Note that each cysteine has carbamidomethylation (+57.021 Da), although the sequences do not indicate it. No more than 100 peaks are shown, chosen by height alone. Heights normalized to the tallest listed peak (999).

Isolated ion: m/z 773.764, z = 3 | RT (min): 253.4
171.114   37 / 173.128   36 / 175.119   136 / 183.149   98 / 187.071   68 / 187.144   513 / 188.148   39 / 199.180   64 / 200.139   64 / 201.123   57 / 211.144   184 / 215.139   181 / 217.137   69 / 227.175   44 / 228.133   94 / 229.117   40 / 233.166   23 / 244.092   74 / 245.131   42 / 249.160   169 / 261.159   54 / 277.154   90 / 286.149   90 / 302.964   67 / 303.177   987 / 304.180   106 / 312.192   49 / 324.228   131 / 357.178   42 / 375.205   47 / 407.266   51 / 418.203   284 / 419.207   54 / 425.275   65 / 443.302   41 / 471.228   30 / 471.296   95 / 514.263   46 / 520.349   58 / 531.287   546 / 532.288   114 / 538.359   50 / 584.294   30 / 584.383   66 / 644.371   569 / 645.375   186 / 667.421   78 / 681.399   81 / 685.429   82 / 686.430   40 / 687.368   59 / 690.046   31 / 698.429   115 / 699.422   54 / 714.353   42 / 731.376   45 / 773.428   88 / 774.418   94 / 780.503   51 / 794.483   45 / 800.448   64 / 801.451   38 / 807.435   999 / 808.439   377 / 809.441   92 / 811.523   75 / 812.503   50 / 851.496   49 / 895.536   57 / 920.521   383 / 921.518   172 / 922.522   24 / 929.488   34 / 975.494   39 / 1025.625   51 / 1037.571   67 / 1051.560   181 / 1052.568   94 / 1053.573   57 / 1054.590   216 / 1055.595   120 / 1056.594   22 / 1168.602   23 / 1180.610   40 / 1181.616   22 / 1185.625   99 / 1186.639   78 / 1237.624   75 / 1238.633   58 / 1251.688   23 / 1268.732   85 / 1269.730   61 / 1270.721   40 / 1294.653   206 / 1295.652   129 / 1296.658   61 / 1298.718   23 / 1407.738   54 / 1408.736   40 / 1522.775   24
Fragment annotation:
- y1 +R, 175.119
- y2 +Q, 303.177
- y3 +D, 418.203
- y4 +L, 531.287
- y5 +I, 644.371
- y6 +Y, 807.435
- y7 +L, 920.521
- y8 +M, 1051.560
- y9 +E, 1180.610
- y10 +G, 1237.624
- y11 +G, 1294.653
- y12 +L, 1407.738
- b2 +TL, 215.139
- b3 +P, 312.192
- b4 +L, 425.275
- b5 +L, 538.359
- b6 +F, 685.429
- b12, 1268.732
- y2-NH3, 286.149
- y4-NH3, 514.263
- b4-H2O, 407.266
- b5-H2O, 520.349
- b6-H2O, 667.421
- b7-H2O, 780.503
- b8-NH3, 895.536
- b12-NH3, 1251.688
- a2, 187.144
- internal LG, 171.114
- internal LP-CO, 183.149
- internal GE, 187.071
- internal LL-CO, 199.180
- internal LN-CO, 200.139
- internal LD-CO, 201.123
- internal LP, 211.144
- internal ML-CO, 217.137
- internal LL, 227.175
- internal LN, 228.133
- internal LD, 229.117
- internal LF-CO, 233.166
- internal DQ, 244.092
- internal ML, 245.131
- internal LY-CO, 249.160
- internal LF, 261.159
- internal LY, 277.154
- internal LPL, 324.228
- internal LDQ, 357.178
- internal FLN, 375.205
- internal PLLF, 471.296
- internal PLLFL, 584.383
- a2 isotope, 188.148
- y2 isotope, 304.180
- y3 isotope, 419.207
- y4 isotope, 532.288
- y5 isotope, 645.375
- b6 isotope, 686.430
- y6 isotope, 808.439
- y6 2nd isotope, 809.441
- y7 isotope, 921.518
- y7 2nd isotope, 922.522
- y8 isotope, 1052.568
- y8 2nd isotope, 1053.573
- y9 isotope, 1181.616
- y10 isotope, 1238.633
- b12 isotope, 1269.730
- y11 isotope, 1295.652
- y11 2nd isotope, 1296.658
- y12 isotope, 1408.736
Candidates, best first: {"TLPLLFLNLGGEMLYILDQR": "near certain, 99%"}
Modifications: none
Formula: C108H175N25O29S
Monoisotopic mass: 2318.2708 Da
Intensity explained: 83%
Bond coverage: 17 of 19
Protein match: Protein OSCP1 (OSCP1, Q8WVF1)
Protein positions: 5-24
Order not fixed by the main ion series: T1-L2, L7-N8

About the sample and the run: Sample origin: Homo sapiens. Experimental condition: material: high-grade serous ovarian tumour tissue; clinical group: high-grade serous ovarian cancer. The protein sample was treated with trypsin for digestion. MS2 fragmentation method: HCD.